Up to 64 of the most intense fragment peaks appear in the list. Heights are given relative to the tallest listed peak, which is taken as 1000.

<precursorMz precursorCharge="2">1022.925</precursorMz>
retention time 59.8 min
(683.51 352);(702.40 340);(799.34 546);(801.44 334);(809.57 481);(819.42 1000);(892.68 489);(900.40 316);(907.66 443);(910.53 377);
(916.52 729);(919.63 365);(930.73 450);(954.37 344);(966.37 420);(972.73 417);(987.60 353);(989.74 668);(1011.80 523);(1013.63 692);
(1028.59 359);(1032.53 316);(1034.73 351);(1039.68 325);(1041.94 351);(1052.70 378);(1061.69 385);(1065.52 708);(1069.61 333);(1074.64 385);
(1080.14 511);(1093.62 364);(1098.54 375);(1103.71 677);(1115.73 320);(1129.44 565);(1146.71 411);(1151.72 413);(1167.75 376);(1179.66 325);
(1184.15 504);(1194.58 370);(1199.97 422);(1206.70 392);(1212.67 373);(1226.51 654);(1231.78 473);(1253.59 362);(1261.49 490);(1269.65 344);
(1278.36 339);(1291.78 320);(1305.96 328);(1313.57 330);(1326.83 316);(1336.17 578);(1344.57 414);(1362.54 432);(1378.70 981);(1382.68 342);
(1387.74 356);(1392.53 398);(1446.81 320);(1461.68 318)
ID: SGPDPDHLPPPNYDDMFM 90%
Modifications: none
Elemental formula: C90H125N21O30S2
Monoisotopic mass: 2043.8343 Da
Explained intensity: 14%
Bond coverage: 4 of 17
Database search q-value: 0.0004
Precursor neutral mass: 2043.835 Da
Fragment ions: b8-H2O = 801.44 | b8 = 819.42 | b9 = 916.52 | y8 = 1032.53 | y9 = 1129.44 | y10 = 1226.51 | b13 = 1387.74

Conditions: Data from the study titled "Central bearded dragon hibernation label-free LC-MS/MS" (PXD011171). Sample species: Pogona vitticeps. Proteins were digested with trypsin. Measurements were performed with Orbitrap Fusion Lumos as the instrument. Low-resolution MS/MS; allow 0.5 m/z on fragment masses.